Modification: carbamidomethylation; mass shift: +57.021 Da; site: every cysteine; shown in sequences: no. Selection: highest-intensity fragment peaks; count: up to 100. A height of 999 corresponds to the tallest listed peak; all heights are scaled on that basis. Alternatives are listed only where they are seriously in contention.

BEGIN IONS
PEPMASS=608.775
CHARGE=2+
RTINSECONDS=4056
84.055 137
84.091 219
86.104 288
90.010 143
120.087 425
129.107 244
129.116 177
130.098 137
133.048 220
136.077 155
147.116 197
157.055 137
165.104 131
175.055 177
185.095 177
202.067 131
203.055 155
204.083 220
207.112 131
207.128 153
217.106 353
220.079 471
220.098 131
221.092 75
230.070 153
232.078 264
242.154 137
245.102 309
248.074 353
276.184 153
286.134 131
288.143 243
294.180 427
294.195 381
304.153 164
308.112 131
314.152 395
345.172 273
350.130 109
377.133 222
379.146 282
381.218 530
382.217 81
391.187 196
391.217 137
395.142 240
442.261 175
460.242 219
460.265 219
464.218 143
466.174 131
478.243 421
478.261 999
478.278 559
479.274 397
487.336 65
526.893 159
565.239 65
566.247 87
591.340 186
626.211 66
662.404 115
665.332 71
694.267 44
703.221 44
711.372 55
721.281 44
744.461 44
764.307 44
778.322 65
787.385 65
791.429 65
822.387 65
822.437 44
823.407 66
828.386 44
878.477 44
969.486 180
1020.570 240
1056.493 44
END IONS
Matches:
* CSFCAIPSFK, 0.99
Mods: only the fixed ones; Explained intensity: 34%; Backbone bonds with an ion: 9 of 9; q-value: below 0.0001; Species: Helicobacter pylori; Measured neutral mass: 1215.535 Da
Ion assignments: y1 = 147.116 | y2 = 294.180 | y3 = 381.218 | y4 = 478.261 | y5 = 591.340 | y6 = 662.404 | y7 = 822.437 | y8 = 969.486 | y9 = 1056.493 | b2 = 248.074 | b3 = 395.142 | b5 = 626.211 | y4-H2O = 460.265 | b2-H2O = 230.070 | b3-H2O = 377.133 | b6-H2O = 721.281 | a1 = 133.048 | a2 = 220.079 | internal-FCA = 379.146 | internal-SFCA = 466.174 | y3 iso1 = 382.217

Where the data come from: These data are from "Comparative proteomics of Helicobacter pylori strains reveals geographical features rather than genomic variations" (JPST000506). Recorded for this sample: organism: Helicobacter pylori. The digest was prepared with trypsin.